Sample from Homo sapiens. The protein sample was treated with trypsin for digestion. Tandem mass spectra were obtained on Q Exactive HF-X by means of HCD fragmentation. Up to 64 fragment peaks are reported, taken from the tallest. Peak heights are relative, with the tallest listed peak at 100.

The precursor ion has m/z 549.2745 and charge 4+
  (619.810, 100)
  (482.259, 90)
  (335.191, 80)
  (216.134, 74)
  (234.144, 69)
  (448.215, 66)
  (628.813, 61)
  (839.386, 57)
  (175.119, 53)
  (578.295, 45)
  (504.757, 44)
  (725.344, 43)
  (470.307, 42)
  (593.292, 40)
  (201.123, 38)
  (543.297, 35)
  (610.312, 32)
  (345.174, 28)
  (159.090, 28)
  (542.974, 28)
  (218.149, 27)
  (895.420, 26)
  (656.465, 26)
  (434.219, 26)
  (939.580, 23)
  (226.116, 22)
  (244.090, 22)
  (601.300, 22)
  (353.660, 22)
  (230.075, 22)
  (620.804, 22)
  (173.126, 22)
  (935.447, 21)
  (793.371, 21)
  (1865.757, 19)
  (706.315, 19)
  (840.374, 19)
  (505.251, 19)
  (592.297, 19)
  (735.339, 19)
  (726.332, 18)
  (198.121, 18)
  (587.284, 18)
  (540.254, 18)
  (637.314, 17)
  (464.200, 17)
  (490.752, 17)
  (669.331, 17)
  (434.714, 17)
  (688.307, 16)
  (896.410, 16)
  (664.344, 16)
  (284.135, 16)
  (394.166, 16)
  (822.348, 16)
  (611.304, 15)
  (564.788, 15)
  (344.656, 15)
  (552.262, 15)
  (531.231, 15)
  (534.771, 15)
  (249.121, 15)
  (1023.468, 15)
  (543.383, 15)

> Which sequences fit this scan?
  SKEIENGHIFTVNDQFTSK (99%)

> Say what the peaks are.
173.126 is int TV-28, 198.121 is b2-18, 201.123 is int TV, 216.134 is b2, 230.075 is int ND, 234.144 is y2, 244.090 is int EN, 249.121 is int FT, 335.191 is y3, 345.174 is b3, 448.215 is b8^2, 482.259 is y4, 504.757 is b9^2, 578.295 is b10^2, 593.292 is y5-17, 610.312 is y5, 619.810 is b11-18^2, 628.813 is b11^2, 725.344 is y6, 839.386 is y7, 895.420 is b8

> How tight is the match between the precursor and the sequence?
The error is -0.6 ppm relative to the theoretical m/z of 549.2748.

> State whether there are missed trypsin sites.
Uncut after K2; total 1.

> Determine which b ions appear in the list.
b2, b3, b8, b9, b10 and b11.